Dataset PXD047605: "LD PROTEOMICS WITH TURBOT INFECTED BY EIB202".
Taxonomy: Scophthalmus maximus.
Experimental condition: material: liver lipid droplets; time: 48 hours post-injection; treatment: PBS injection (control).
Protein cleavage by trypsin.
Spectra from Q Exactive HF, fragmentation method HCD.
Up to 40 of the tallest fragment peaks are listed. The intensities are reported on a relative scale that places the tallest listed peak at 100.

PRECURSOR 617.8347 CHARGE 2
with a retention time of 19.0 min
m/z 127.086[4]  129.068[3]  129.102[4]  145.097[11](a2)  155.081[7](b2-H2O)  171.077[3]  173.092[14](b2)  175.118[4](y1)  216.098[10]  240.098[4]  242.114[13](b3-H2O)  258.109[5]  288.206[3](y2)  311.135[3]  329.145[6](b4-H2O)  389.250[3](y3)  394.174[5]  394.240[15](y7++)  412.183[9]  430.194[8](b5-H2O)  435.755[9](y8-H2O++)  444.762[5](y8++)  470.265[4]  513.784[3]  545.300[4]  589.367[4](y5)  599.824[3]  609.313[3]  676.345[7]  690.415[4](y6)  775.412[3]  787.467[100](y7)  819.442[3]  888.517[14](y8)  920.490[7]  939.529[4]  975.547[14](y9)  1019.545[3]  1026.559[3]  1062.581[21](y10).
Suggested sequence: ATSSTPTSITIR
Certainty: 99%
Modified residues: none
Molecular formula: C51H91N15O20
Theoretical neutral mass: 1233.6565 Da
Error: -1.3 ppm
Matched intensity: 72%
Cleavages seen: 9 of 11
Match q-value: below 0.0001
Measured neutral mass: 1233.655 Da